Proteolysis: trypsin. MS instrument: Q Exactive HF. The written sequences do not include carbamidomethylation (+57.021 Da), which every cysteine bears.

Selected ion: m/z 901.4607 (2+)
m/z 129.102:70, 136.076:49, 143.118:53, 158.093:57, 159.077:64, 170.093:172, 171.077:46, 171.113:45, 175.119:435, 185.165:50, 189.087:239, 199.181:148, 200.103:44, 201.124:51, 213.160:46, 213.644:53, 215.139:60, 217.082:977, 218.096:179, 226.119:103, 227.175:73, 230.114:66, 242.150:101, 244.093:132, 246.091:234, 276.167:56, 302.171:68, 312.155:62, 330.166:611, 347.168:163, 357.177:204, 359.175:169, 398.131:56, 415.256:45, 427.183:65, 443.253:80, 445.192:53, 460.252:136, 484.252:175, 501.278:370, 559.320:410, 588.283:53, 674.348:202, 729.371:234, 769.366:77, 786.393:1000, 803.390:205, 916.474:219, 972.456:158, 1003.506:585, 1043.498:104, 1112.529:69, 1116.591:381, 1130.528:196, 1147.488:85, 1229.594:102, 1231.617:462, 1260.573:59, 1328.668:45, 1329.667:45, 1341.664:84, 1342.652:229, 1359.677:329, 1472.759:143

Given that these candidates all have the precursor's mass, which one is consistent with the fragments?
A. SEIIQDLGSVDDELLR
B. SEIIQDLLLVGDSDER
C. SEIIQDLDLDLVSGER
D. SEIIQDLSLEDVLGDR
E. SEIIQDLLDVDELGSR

Answer D: SEIIQDLSLEDVLGDR.

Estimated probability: 99%
Labelled peaks: 175.119 y1; 347.168 y3; 460.252 y4; 559.320 y5; 674.348 y6; 803.390 y7; 916.474 y8; 1003.506 y9; 1116.591 y10; 1231.617 y11; 1359.677 y12; 1472.759 y13; 217.082 b2; 330.166 b3; 443.253 b4; 158.093 y1-NH3; 1341.664 y12-H2O; 312.155 b3-H2O; 189.087 a2; 302.171 a3; 415.256 a4; 143.118 internal LG-CO; 171.113 internal LG; 185.165 internal VL-CO; 199.181 internal II-CO; 201.124 internal LS; 213.160 internal VL; 227.175 internal II; 242.150 internal IQ; 244.093 internal QD; 357.177 internal IQD; 445.192 internal SLED
Further peaks fit a co-eluting peptide: NMITGAAQMDGGILVVSAADGPMPQTR (3+, m/z 901.11): 246.091 b2; 276.167 y2; 359.175 b3; 501.278 y4; 588.283 b6; 729.371 y6; 786.393 y7; 972.456 y9; 1043.498 y10; 1130.528 y11; 1147.488 b12; 1229.594 y12; 1260.573 b13; 1328.668 y13